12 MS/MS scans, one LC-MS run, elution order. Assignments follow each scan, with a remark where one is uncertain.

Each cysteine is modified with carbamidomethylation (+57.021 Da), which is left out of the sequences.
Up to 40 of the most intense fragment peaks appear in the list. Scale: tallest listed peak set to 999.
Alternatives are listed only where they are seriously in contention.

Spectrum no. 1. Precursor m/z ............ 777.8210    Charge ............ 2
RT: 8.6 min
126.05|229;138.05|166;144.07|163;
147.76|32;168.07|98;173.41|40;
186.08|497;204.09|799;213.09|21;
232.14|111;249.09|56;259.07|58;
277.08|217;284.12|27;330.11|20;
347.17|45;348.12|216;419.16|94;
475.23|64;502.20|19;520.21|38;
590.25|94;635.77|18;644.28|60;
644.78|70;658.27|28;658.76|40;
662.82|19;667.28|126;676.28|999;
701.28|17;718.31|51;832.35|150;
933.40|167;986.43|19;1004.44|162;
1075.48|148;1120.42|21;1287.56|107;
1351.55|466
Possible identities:
  M(+15.99)EAAT(+203.08)NQDQDGR, strong, 90%
Modifications: oxidation on M1 and O-linked sugar of composition HexNAc1 on T5
Molecular formula: C58H95N19O29S
Backbone bonds with an ion: 9 of 11
Annotated peaks: 138.05 = oxonium HexNAc fragment, 144.07 = oxonium HexNAc fragment, 168.07 = oxonium HexNAc-2H2O, 186.08 = oxonium HexNAc-H2O, 204.09 = oxonium HexNAc, 213.09 = b2-CH4SO, 232.14 = y2, 249.09 = a2, 259.07 = b2-H2O, 277.08 = b2, 284.12 = b3-CH4SO, 330.11 = b3-H2O, 347.17 = y3, 348.12 = b3, 419.16 = b4, 475.23 = y4, 502.20 = b5-H2O, 520.21 = b5, 590.25 = y5, 676.28 = Y0^2, 701.28 = y6-NH3, 718.31 = y6, 832.35 = y7, 933.40 = y8, 986.43 = y9-H2O, 1004.44 = y9, 1075.48 = y10, 1120.42 = b10, 1351.55 = Y0

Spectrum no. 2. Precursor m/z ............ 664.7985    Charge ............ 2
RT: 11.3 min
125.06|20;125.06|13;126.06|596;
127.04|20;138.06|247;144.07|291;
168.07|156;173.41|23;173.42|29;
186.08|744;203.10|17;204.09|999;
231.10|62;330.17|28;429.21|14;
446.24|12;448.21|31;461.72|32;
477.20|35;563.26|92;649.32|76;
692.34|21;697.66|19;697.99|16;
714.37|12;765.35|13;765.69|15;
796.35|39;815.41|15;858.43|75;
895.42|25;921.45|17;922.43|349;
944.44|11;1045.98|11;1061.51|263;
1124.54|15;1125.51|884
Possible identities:
  TEVM(+15.99)PSSR and O-linked sugar of composition HexNAc2 (+406.159 Da), position not fixed by the fragments, strong, 90%
Annotated peaks: 138.06 = oxonium HexNAc fragment, 144.07 = oxonium HexNAc fragment, 168.07 = oxonium HexNAc-2H2O, 186.08 = oxonium HexNAc-H2O, 203.10 = a2, 204.09 = oxonium HexNAc, 231.10 = b2, 330.17 = b3, 429.21 = y4-NH3, 446.24 = y4, 461.72 = Y0^2, 477.20 = b4, 563.26 = Y1^2, 692.34 = y6, 922.43 = Y0, 1125.51 = Y1

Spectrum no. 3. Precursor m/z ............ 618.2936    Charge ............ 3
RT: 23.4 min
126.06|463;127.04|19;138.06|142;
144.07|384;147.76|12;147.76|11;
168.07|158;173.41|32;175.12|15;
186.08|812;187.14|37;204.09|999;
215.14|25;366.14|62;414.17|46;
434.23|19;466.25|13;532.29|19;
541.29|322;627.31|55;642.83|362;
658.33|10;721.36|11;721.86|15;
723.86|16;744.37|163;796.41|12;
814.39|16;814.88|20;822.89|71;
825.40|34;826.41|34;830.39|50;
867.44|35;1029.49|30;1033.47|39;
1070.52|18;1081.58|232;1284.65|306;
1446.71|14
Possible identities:
  TIATQTGPHR with O-linked sugar of composition HexNAc3Hex1 (+771.291 Da); the site is not settled, strong, 90%
Annotated peaks: 138.06 = oxonium HexNAc fragment, 144.07 = oxonium HexNAc fragment, 168.07 = oxonium HexNAc-2H2O, 175.12 = y1, 186.08 = oxonium HexNAc-H2O, 187.14 = a2, 204.09 = oxonium HexNAc, 215.14 = b2, 366.14 = oxonium HexHexNAc, 434.23 = y8^2, 466.25 = y4, 541.29 = Y0^2, 642.83 = Y1^2, 796.41 = y7, 867.44 = y8, 1081.58 = Y0, 1284.65 = Y1

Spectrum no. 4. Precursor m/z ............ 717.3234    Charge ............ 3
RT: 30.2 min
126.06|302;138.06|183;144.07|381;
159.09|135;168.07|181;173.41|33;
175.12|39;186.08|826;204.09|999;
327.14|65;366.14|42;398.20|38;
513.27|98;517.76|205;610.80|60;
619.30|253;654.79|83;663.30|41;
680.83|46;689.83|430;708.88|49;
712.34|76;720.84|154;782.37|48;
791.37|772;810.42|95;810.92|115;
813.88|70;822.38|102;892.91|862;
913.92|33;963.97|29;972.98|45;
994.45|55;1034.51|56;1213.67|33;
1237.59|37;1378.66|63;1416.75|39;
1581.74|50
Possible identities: no reliable match

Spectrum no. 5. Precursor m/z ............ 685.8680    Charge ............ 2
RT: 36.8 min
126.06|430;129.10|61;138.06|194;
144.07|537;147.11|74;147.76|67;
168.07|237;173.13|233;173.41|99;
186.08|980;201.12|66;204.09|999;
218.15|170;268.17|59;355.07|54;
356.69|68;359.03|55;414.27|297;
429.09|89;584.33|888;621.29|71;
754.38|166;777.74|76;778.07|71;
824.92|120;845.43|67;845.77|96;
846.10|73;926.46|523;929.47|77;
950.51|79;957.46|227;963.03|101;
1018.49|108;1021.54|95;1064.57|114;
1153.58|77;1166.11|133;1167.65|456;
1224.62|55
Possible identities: not identified

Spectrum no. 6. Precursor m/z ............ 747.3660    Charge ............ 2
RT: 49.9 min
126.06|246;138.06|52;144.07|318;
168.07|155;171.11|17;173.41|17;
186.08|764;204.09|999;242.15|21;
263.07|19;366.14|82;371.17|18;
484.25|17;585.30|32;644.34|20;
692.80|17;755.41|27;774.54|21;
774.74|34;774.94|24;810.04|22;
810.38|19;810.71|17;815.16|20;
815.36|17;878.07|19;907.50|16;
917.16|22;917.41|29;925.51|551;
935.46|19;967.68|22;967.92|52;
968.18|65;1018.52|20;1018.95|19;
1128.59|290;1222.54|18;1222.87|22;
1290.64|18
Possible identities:
  AVAVTLQSH + O-linked sugar of composition HexNAc2Hex1 (+568.212 Da) (site open), strong, 90%
Annotated peaks: 138.06 = oxonium HexNAc fragment, 144.07 = oxonium HexNAc fragment, 168.07 = oxonium HexNAc-2H2O, 171.11 = b2, 186.08 = oxonium HexNAc-H2O, 204.09 = oxonium HexNAc, 242.15 = b3, 366.14 = oxonium HexHexNAc, 371.17 = y3, 484.25 = y4, 585.30 = y5, 755.41 = y7, 925.51 = Y0, 1128.59 = Y1

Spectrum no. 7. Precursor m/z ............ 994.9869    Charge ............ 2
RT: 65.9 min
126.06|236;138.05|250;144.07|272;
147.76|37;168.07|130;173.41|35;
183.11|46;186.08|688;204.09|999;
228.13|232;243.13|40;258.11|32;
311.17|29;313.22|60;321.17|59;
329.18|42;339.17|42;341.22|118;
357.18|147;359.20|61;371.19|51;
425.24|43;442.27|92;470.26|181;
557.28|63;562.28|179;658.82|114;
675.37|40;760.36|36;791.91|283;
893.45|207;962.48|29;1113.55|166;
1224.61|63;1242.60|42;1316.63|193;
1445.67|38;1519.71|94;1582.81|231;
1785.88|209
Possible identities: no peptide assigned

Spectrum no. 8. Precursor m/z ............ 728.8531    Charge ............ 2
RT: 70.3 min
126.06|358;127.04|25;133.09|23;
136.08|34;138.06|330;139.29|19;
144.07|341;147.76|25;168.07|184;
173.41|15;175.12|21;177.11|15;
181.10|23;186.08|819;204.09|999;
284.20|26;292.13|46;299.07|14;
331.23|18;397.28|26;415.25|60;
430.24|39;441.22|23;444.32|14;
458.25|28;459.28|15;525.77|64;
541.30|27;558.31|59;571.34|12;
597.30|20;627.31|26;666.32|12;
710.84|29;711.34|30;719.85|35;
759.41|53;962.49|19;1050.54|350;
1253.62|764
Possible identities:
  YQSTLPWR with O-linked sugar of composition HexNAc2 (+406.159 Da); the site is not settled, strong, 90%
Annotated peaks: 136.08 = immonium Y, 138.06 = oxonium HexNAc fragment, 144.07 = oxonium HexNAc fragment, 168.07 = oxonium HexNAc-2H2O, 175.12 = y1, 186.08 = oxonium HexNAc-H2O, 204.09 = oxonium HexNAc, 292.13 = b2, 441.22 = y3-NH3, 458.25 = y3, 525.77 = Y0^2, 571.34 = y4, 627.31 = Y1^2, 759.41 = y6, 1050.54 = Y0, 1253.62 = Y1

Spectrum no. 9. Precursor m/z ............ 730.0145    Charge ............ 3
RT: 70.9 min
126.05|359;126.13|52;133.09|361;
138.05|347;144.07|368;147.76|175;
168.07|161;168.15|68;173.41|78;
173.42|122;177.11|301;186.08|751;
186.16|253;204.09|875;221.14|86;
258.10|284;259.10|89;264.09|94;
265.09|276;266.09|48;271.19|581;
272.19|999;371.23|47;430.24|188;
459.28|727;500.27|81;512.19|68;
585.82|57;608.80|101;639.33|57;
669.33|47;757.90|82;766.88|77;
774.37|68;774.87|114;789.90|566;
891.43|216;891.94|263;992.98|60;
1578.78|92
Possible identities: no confident match

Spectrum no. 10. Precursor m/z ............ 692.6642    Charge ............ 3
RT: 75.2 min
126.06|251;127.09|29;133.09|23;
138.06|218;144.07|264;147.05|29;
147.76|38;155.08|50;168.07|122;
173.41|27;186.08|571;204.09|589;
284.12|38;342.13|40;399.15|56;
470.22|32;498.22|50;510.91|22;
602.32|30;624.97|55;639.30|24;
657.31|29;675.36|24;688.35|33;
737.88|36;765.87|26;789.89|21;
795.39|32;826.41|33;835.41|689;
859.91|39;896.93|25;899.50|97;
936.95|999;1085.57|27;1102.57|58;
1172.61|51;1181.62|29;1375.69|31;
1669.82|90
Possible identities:
  GPEDVSWPSRPSVEK plus O-linked sugar of composition HexNAc2 (+406.159 Da), site not determined, strong, 90%
Annotated peaks: 127.09 = a2, 138.06 = oxonium HexNAc fragment, 144.07 = oxonium HexNAc fragment, 155.08 = b2, 168.07 = oxonium HexNAc-2H2O, 186.08 = oxonium HexNAc-H2O, 204.09 = oxonium HexNAc, 284.12 = b3, 342.13 = internal-PED, 399.15 = b4, 470.22 = a5, 498.22 = b5, 624.97 = Y1^3, 639.30 = b12-H2O^2, 835.41 = Y0^2, 899.50 = y8, 936.95 = Y1^2, 1085.57 = y9, 1172.61 = y10, 1669.82 = Y0

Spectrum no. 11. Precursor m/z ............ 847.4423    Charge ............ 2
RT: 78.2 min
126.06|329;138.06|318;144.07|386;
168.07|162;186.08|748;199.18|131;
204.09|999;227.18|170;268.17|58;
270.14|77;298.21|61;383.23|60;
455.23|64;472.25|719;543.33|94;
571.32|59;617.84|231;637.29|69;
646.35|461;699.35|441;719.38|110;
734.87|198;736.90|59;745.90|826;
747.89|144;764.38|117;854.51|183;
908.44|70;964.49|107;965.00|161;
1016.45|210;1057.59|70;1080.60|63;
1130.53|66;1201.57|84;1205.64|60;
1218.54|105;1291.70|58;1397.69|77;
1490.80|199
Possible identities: unassigned

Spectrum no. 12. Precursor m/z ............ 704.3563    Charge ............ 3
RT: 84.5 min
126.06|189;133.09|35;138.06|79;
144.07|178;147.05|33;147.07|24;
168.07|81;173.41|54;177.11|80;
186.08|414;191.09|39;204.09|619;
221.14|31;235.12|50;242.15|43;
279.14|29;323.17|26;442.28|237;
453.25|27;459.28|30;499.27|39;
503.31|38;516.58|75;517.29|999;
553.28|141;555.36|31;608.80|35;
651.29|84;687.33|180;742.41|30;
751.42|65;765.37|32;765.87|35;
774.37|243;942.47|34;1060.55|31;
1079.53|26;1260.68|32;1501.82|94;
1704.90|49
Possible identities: none found

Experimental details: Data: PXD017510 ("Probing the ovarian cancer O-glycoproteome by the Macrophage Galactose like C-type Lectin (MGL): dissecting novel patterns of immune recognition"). The sample originates from Homo sapiens. The sample: strain: OVCAR-3; material: total cell lysate; genotype: COSMC knockout (SimpleCell); medium: RPMI 1640 with 10% fetal calf serum; health: ovarian cancer; extract: VVA lectin weak affinity chromatography Tn-glycopeptide enrichment. Enzyme: trypsin. Tandem mass spectra were obtained on Orbitrap Fusion by means of HCD fragmentation.